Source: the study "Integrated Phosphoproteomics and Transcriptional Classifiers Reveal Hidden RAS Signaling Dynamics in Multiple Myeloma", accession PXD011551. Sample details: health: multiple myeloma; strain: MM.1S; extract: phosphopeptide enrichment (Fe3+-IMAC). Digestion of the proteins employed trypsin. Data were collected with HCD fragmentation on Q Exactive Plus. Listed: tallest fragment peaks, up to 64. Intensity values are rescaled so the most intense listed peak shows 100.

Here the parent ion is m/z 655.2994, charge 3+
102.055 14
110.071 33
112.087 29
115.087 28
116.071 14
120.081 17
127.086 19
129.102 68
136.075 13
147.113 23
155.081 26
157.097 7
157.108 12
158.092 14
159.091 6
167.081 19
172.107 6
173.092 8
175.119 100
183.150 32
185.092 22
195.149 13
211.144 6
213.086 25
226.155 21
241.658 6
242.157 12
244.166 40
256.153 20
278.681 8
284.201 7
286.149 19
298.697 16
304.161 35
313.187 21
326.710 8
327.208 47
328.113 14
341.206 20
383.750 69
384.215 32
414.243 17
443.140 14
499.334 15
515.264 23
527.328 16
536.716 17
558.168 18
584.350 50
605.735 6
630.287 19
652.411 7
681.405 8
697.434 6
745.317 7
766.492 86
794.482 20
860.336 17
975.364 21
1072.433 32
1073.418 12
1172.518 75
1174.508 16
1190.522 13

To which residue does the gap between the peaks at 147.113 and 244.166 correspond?
They sit 97.053 apart, and that matches proline (P) (residue mass 97.053).

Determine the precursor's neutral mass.
Subtract 1.00728 from the m/z and multiply the result by 3: 1962.876 Da.

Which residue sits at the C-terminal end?
K (lysine).

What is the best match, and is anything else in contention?
RKELGPLPDDDDMAS[Phospho]PK
Assignment confidence: secure

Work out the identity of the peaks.
102.055 = imm. E; 112.087 = imm. R-NH3; 129.102 = y1-H2O; 147.113 = y1; 157.097 = y3-H3PO4++; 226.155 = y2-H2O; 244.166 = y2; 313.187 = y3-H3PO4; 328.113 = internal-PDD; 341.206 = b6++; 414.243 = b3; 443.140 = internal-PDDD; 499.334 = a4; 515.264 = y5-H3PO4; 527.328 = b4; 536.716 = y10-H3PO4++; 558.168 = internal-PDDDD; 584.350 = b5; 630.287 = y6-H3PO4; 681.405 = b6; 745.317 = y7-H3PO4; 766.492 = a7; 794.482 = b7; 860.336 = y8-H3PO4; 975.364 = y9-H3PO4; 1072.433 = y10-H3PO4

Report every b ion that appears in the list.
b3, b4, b5, b6 and b7.

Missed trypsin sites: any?
2 found, after R1 and K2.